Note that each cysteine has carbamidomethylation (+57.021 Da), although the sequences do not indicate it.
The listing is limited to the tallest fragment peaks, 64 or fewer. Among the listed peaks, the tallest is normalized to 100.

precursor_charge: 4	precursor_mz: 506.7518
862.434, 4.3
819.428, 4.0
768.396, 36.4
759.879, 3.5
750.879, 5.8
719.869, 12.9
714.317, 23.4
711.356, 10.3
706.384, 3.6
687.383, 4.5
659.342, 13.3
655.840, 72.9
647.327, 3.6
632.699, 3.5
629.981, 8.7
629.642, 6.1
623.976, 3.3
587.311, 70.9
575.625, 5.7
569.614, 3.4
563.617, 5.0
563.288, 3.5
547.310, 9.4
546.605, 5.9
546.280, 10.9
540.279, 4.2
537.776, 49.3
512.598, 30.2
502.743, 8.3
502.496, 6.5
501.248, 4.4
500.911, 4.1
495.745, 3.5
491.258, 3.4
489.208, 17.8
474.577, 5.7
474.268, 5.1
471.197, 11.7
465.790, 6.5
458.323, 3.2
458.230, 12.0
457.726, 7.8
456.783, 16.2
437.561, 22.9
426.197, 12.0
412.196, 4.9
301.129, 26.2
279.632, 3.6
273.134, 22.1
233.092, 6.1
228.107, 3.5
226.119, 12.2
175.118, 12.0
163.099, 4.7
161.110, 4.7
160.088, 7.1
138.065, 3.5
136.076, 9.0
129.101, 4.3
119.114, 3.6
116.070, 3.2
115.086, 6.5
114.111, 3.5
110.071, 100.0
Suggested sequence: HYSTPQHVCVRPATTNR - 99%
Modifications: only the fixed ones | Molecular formula: C85H134N30O26S | Monoisotopic mass: 2022.9806 Da | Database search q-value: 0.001 | Precursor neutral mass: 2022.978 Da | Order taken from the database: C9-R11, P12-A13, T14-N16
Fragment matches:
m/z 110.071: Imm-H
m/z 136.076: Imm-Y
m/z 175.118: y1
m/z 226.119: int PQ
m/z 273.134: a2
m/z 301.129: b2
m/z 426.197: b7^2+
m/z 437.561: y11^3+
m/z 471.197: b4-H2O
m/z 489.208: b4
m/z 491.258: y4
m/z 502.496: precursor-NH3^4+
m/z 502.743: precursor-NH3^4+ iso1
m/z 512.598: y13^3+
m/z 537.776: y9^2+
m/z 546.280: y14^3+
m/z 587.311: y10^2+
m/z 629.642: y16^3+
m/z 629.981: y16^3+ iso1
m/z 647.327: y11-NH3^2+
m/z 655.840: y11^2+
m/z 659.342: y6
m/z 711.356: y12-NH3^2+
m/z 714.317: b6
m/z 719.869: y12^2+
m/z 759.879: y13-NH3^2+
m/z 768.396: y13^2+
m/z 862.434: y15^2+

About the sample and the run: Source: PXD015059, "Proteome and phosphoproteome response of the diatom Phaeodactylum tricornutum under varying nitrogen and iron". Protease used: trypsin. MS instrument: LTQ Orbitrap Velos.